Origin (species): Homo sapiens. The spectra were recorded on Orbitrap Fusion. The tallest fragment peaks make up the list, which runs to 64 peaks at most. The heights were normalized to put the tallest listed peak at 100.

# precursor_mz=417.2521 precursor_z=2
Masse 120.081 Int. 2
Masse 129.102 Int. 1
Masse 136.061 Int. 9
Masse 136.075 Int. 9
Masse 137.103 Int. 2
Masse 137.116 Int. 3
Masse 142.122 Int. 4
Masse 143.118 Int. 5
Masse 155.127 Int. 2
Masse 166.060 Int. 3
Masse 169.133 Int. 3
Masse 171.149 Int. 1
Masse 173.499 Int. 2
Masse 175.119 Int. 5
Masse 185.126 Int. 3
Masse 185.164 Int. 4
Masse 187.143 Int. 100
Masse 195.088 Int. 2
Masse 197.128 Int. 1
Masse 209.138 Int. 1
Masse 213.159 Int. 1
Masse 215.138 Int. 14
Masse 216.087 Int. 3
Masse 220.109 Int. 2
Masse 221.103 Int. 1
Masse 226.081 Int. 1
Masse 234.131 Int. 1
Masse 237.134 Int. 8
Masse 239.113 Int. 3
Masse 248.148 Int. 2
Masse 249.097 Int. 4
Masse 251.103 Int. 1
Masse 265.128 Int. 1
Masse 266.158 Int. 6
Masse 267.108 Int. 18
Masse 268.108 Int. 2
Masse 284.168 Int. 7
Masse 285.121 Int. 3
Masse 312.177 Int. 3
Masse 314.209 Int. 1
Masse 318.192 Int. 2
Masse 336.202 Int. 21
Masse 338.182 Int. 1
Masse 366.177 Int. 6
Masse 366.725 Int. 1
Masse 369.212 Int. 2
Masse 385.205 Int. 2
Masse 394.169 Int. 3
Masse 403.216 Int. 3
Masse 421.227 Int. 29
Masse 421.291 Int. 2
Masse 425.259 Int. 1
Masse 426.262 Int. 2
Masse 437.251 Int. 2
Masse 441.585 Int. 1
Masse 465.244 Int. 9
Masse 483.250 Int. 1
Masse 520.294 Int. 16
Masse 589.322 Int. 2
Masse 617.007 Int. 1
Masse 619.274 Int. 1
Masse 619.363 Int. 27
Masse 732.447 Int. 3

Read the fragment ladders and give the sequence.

The neutral mass is 832.490 Da for the 2+ precursor at m/z 417.2521.

With water plus a proton (19.018) as the starting point, the y ladder from the C-terminus reads:
y1 155.127: +136.109 = K(+8.01)
y2 284.168: +129.041 = E
y3 421.227: +137.059 = H
y4 520.294: +99.067 = V
y5 619.363: +99.069 = V
y6 732.447: +113.084 = L/I
Final y -> MH+: 101.05 = T

Series: b; read from: N-terminus; start: a proton (1.007):
b2 215.138: +214.131 = a gap that fits L/I + T (order open)
b3 314.209: +99.071 = V

Peptide matched to the spectrum: TLVVHEK(+8.01), computed mass 832.490 Da. These steps cannot tell L from I.

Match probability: 99%
Identified fragments:
187.143	a2+
421.227	y3+
619.363	y5+
336.202	internal-VVH
267.108	internal-HE
520.294	y4+
215.138	b2+
465.244	internal-VVHE
237.134	internal-VH
284.168	y2+
266.158	y2-H2O+
366.177	internal-VHE
249.097	internal-HE-H2O
185.164	internal-LV-CO
137.116	y1-H2O+
239.113	internal-HE-CO
732.447	y6+
403.216	y3-H2O+
155.127	y1+
268.108	internal-HE M+1
366.725	y6++
314.209	b3+
213.159	internal-LV
209.138	internal-VH-CO
197.128	b2-H2O+